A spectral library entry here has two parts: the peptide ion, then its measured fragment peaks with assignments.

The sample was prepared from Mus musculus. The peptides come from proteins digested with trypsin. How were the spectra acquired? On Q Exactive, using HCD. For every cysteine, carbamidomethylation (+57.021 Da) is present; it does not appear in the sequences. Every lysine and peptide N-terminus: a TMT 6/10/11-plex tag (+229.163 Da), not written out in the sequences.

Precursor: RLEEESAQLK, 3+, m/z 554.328
101.072   77 (imm. Q),
102.056   175 (imm. E),
110.072   136,
120.081   53,
158.093   54,
158.118   82,
175.119   167,
176.160   56,
188.160   73,
193.640   54 (b1++),
197.129   72,
230.171   954 (whole tag),
241.082   74,
243.655   112,
257.653   113,
266.693   1000,
300.706   110,
314.703   63 (b3++),
324.207   69,
349.244   53,
365.225   80,
365.240   91,
371.708   79,
375.250   65,
376.277   619 (y1),
377.238   148,
379.226   65 (b4++),
379.727   66,
393.234   113,
424.247   96,
429.749   163,
433.298   109,
436.230   54,
443.746   166 (b5++),
451.252   81,
473.265   90,
476.271   96,
478.258   63 (b6-H2O++),
478.759   65 (b6-H2O++ iso1),
482.330   54 (b2-NH3),
486.304   97,
487.263   140 (b6++),
489.361   370 (y2),
508.784   83,
514.299   377,
531.292   66,
532.378   78,
533.626   241,
548.985   61,
572.811   80 (y8-H2O++),
586.811   122 (b8++),
600.394   162,
603.822   74,
611.371   92 (b3-NH3),
613.368   60,
617.420   60 (y3),
618.417   100,
623.340   80,
721.374   64,
722.372   75,
740.416   88 (b4-NH3),
752.379   127,
1016.564   73,
1067.490   118
Confidence: 99%

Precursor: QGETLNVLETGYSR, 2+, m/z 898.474
110.072   61,
112.087   65 (imm. R-NH3),
116.071   38,
136.076   292 (imm. Y),
158.093   113 (y1-NH3),
173.150   52,
175.119   275 (y1),
175.156   45,
176.160   166,
186.153   53,
188.160   153,
193.098   42,
230.171   1000 (whole tag),
245.125   131 (y2-NH3),
247.197   138,
248.181   273,
262.151   56 (y2),
287.192   72,
330.234   322 (a1),
358.229   446 (b1),
372.281   58,
376.276   182,
400.276   90,
408.189   41 (y3-NH3),
415.251   149 (b2),
436.739   43,
447.314   57,
465.210   42 (y4-NH3),
482.236   85 (y4),
486.273   130,
513.360   66,
516.299   159 (a3),
544.293   352 (b3),
566.259   48 (y5-NH3),
583.284   450 (y5),
585.401   43,
601.316   60,
617.346   58 (a4),
627.329   59 (b4-H2O),
645.341   290 (b4),
712.326   78 (y6),
730.429   50 (a5),
740.417   46 (b5-H2O),
758.426   158 (b5),
771.464   41,
825.409   94 (y7),
844.473   43 (a6),
872.468   478 (b6),
876.463   64,
876.964   112,
889.467   89 (prec-H2O++),
889.965   157 (prec-NH3++),
924.482   58 (y8),
943.538   72 (a7),
971.537   311 (b7),
1038.523   87 (y9),
1084.620   94 (b8),
1151.608   59 (y10),
1213.665   77 (b9),
1252.659   137 (y11),
1438.722   160 (y13),
1620.779   42,
1621.790   68,
1638.812   234
Confidence: 99%

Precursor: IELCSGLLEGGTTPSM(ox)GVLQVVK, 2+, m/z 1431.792
100.904   25,
101.101   30,
102.307   27,
102.966   23,
108.675   21,
137.968   27,
141.588   24,
161.931   23,
186.153   51,
188.160   109,
197.129   29,
207.207   28,
230.171   1000 (whole tag),
231.164   24,
237.704   27,
242.150   36 (internal-LQ),
273.213   42,
315.260   225 (a1),
326.327   28,
329.675   27,
343.255   273 (b1),
376.276   612 (y1),
428.903   25,
444.304   162 (a2),
472.297   571 (b2),
475.346   267 (y2),
557.386   44 (a3),
574.413   212 (y3),
585.383   223 (b3),
586.251   27,
654.401   31,
683.333   27,
686.450   31,
702.472   152 (y4),
711.969   26,
717.415   39 (a4),
745.415   186 (b4),
765.123   27,
815.557   124 (y5),
832.444   40 (b5),
871.461   58 (b6-H2O),
889.468   255 (b6),
974.556   96 (a7),
1002.552   232 (b7),
1115.635   121 (b8),
1238.760   46,
1239.771   92,
1244.671   123 (b9),
1400.293   36,
1643.755   29,
1829.647   33,
2159.043   31,
2772.977   40
Confidence: 99%